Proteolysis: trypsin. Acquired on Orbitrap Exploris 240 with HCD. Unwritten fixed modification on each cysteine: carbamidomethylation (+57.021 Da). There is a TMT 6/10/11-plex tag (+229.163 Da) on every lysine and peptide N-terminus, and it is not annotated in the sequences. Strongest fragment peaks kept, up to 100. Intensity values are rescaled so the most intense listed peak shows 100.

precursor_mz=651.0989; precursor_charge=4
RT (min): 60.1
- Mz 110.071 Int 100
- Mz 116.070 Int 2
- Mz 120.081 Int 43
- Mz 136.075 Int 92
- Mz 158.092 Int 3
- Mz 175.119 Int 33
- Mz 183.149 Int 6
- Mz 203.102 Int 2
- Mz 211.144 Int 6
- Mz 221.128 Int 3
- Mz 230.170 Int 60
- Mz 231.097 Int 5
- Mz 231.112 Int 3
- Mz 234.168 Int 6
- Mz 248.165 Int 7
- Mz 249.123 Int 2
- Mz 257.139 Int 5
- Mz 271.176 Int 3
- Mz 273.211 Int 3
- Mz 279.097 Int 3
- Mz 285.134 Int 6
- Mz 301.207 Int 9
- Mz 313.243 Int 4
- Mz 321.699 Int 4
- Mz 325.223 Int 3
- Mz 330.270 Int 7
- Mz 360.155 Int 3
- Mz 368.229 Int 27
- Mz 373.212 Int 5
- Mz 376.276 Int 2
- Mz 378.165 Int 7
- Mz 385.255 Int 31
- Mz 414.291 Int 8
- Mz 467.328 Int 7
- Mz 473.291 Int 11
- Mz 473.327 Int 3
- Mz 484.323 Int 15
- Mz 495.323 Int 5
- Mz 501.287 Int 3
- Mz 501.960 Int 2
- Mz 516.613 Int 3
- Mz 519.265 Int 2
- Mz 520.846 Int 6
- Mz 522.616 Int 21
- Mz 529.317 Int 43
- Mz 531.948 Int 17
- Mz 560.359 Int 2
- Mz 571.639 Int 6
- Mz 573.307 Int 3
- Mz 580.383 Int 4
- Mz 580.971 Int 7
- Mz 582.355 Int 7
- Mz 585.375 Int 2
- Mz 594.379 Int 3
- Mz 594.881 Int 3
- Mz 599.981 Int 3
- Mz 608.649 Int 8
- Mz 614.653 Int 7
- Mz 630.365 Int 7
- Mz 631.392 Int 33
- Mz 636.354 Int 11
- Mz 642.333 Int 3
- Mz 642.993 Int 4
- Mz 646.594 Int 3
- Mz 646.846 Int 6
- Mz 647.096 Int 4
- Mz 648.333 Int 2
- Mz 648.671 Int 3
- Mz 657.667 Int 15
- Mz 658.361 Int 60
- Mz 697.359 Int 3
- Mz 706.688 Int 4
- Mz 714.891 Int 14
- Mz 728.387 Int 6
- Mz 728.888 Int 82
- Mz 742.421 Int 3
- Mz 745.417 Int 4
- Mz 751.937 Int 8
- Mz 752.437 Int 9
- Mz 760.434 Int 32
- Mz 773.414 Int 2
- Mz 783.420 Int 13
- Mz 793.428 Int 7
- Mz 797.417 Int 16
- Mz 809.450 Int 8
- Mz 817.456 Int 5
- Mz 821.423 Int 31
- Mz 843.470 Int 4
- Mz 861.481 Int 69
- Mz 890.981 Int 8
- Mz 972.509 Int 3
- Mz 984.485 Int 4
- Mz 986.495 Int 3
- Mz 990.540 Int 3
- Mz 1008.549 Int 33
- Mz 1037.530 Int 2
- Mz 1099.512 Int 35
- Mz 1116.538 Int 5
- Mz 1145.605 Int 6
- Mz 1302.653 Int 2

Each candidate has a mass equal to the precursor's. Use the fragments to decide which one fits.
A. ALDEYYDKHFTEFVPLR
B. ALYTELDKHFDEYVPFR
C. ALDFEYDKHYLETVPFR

Which one? A, ALDEYYDKHFTEFVPLR. b and y ions matched in the spectrum: 27 for A, 4 for B and 8 for C.

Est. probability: 0.99
Peak labels: 175.119 -> y1, 385.255 -> y3, 484.323 -> y4, 631.392 -> y5, 760.434 -> y6, 861.481 -> y7, 1008.549 -> y8, 1145.605 -> y9, 573.307 -> y9(2+), 751.937 -> y10(2+), 809.450 -> y11(2+), 890.981 -> y12(2+), 972.509 -> y13(2+), 301.207 -> b1, 414.291 -> b2, 529.317 -> b3, 658.361 -> b4, 821.423 -> b5, 984.485 -> b6, 1099.512 -> b7, 728.888 -> b8(2+), 797.417 -> b9(2+), 531.948 -> b9(3+), 580.971 -> b10(3+), 614.653 -> b11(3+), 657.667 -> b12(3+), 706.688 -> b13(3+), 158.092 -> y1-NH3, 271.176 -> y2-NH3, 368.229 -> y3-NH3, 742.421 -> y6-H2O, 843.470 -> y7-H2O, 990.540 -> y8-H2O, 273.211 -> a1, 630.365 -> a4, 793.428 -> a5, 646.594 -> parent-H2O(4+), 646.846 -> parent-NH3(4+), 183.149 -> int. PL-CO, 203.102 -> int. TE-CO, 211.144 -> int. PL, 221.128 -> int. FT-CO, 231.097 -> int. TE, 231.112 -> int. FT-H2O, 249.123 -> int. FT, 257.139 -> int. HF-CO, 279.097 -> int. YD, 285.134 -> int. HF, 360.155 -> int. FTE-H2O, 378.165 -> int. FTE, 467.328 -> int. KH-CO, 473.291 -> int. DK, 495.323 -> int. KH, 636.354 -> int. YDK, 773.414 -> int. YDKH, 110.071 -> imm(H), 120.081 -> imm(F), 136.075 -> imm(Y), 230.170 -> whole tag, 647.096 -> parent-NH3(4+) isotope, 752.437 -> y10(2+) isotope